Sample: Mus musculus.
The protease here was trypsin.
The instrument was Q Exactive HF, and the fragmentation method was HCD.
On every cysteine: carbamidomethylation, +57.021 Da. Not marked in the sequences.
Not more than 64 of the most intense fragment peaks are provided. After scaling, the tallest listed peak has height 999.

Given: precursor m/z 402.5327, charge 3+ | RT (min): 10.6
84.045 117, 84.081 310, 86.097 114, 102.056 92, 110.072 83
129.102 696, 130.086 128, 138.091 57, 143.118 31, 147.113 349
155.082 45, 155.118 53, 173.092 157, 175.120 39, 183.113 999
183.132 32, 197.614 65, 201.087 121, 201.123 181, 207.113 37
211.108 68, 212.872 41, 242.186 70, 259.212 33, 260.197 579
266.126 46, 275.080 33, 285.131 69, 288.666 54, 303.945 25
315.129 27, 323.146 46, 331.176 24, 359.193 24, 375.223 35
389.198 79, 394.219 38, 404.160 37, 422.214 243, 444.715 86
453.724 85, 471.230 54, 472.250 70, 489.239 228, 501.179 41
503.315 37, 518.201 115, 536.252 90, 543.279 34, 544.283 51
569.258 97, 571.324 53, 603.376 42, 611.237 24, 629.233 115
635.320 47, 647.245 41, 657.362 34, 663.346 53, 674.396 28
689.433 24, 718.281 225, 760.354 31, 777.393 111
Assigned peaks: {"immonium E-H2O": 84.045, "immonium K-NH3": 84.081, "immonium L/I": 86.097, "a1": 102.056, "y1-H2O": 129.102, "y1-NH3": 130.086, "y1": 147.113, "a2": 201.123, "b2-H2O": 211.108, "y2-H2O": 242.186, "y2": 260.197, "AEN internal": 315.129, "y3": 375.223, "y6++": 389.198, "CKD internal": 404.160, "y7-H2O++": 444.715, "y7++": 453.724, "y8++": 489.239, "y4": 503.315, "NCKD internal": 518.201, "y5": 663.346, "y6-NH3": 760.354, "y6": 777.393}
Candidate peptides:
1. EVAENCKDIK, probability 99%
Elemental formula: C49H84N14O19S
Theoretical neutral mass: 1204.5758 Da
Error: +0.4 ppm
Backbone bonds with an ion: 8 of 9
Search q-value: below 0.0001
Protein's organism: Mus musculus
Precursor neutral mass: 1204.576 Da